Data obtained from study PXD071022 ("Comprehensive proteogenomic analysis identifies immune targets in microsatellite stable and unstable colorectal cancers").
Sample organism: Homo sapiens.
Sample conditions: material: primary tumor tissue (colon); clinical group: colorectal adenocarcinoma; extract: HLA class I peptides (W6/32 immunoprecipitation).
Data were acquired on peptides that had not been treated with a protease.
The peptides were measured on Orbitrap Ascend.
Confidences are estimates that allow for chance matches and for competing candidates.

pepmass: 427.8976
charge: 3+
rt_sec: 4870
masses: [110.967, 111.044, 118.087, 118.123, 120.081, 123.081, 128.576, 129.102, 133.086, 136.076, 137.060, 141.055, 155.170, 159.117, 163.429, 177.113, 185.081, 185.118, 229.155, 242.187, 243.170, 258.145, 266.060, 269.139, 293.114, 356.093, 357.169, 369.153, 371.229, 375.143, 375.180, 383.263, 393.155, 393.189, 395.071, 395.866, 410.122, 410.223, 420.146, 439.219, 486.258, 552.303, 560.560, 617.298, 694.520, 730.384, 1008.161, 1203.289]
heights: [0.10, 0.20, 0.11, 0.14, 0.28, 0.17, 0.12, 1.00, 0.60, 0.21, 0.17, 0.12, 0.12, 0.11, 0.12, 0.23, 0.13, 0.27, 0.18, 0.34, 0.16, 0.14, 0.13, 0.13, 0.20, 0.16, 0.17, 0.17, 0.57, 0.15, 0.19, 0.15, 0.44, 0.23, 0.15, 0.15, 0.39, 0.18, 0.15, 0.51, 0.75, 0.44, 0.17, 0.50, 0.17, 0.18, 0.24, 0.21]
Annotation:
y3 +KEY	439.219
y4 +L	552.303
b2 +KE	258.145
b3 +I	371.229
b4 +D	486.258
b5 +M	617.298
b6 +L	730.384
y2-H2O	293.114
b3-H2O^2	177.113
imm. Y	136.076
Plausible peptides: {"KEIDMLLKEY": "99%"}
Theoretical neutral mass: 1280.6686 Da | Matched intensity: 31% | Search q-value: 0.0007 | Protein: Programmed cell death protein 4 (PDCD4, Q53EL6) | Position in protein: 329-338 | Neutral mass: 1280.671 Da